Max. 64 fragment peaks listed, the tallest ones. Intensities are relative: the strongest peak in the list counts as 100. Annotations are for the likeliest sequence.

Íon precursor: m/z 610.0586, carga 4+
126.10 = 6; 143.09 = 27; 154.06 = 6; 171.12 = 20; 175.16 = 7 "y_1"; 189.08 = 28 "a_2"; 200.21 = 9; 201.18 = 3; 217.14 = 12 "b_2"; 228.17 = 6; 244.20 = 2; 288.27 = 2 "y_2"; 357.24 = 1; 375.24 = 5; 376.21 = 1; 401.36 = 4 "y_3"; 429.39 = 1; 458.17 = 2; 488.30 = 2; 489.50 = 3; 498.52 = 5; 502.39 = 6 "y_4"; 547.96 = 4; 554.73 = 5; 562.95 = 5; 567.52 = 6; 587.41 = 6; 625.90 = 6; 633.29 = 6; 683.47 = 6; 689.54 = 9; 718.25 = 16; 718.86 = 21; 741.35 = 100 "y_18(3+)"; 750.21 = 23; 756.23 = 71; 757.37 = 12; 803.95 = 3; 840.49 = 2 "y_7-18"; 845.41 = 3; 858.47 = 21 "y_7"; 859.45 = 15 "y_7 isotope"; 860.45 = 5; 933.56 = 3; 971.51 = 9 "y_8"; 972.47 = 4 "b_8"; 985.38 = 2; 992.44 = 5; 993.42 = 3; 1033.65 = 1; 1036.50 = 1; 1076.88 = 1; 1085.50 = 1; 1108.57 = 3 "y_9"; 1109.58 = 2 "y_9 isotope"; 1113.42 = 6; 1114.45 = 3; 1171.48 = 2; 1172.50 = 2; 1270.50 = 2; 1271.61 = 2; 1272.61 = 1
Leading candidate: SEN[+0.9840]GYRTYTQQHLNELTLLR
Estimated confidence: moderate, 75%
Other contenders: SENGYRTYTQ[+0.9840]QHLNELTLLR - very low, 10%; SENGYRTYTQQ[+0.9840]HLNELTLLR - very low, 5%; SENGYRTYTQQHLN[+0.9840]ELTLLR - very low, 5%
The doubt is over which residue is modified.

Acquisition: Digestion protease: trypsin. Acquired on Orbitrap Fusion with HCD. MS2 resolution: low (0.5 m/z tolerance).